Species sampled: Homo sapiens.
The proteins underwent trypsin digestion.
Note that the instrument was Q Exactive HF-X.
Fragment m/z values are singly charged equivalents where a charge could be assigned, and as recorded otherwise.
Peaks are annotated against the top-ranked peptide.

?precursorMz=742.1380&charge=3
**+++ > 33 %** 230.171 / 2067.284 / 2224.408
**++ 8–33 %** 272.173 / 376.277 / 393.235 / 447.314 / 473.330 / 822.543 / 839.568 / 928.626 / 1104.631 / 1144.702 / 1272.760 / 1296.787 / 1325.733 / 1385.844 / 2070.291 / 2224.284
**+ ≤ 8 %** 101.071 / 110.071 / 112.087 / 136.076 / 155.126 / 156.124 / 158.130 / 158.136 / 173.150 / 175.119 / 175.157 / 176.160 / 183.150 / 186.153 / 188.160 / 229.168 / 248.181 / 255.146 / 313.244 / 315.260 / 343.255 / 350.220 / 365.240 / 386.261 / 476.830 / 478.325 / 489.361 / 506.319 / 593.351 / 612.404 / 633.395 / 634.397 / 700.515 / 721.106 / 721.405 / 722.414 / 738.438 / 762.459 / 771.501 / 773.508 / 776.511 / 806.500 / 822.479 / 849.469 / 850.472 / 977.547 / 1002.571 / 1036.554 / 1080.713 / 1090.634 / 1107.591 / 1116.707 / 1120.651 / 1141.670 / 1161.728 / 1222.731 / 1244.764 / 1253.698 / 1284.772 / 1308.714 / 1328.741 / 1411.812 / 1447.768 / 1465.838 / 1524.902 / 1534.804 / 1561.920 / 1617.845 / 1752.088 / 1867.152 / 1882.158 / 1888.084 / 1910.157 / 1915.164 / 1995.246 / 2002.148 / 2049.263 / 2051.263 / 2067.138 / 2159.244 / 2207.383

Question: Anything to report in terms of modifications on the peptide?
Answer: Yes, record a TMT 6/10/11-plex tag on the N-terminus, a TMT 6/10/11-plex tag on K2 and a TMT 6/10/11-plex tag on K13.

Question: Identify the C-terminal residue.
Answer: K, that is, lysine.

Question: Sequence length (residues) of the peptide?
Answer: 13 residues in total.

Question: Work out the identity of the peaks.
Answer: {"y1": 376.28, "y2": 473.33, "y5": 839.57, "y6++": 476.83, "y7": 1080.71, "y9": 1296.79, "y10": 1411.81, "y11": 1524.90, "y12": 1882.16, "b1": 343.26, "b2": 700.52, "b4": 928.63, "b6": 1144.70, "b7": 1272.76, "b8": 1385.84, "b11": 1752.09, "y3-NH3": 612.40, "y5-NH3": 822.54, "a1": 315.26, "a6": 1116.71, "a7": 1244.76, "parent": 2224.41, "imm. Q": 101.07, "imm. R-NH3": 112.09, "tag ion": 230.17}

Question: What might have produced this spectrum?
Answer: [TMT6plex]-LK[TMT6plex]LDSEQLPLRPK[TMT6plex]
Probability: 0.99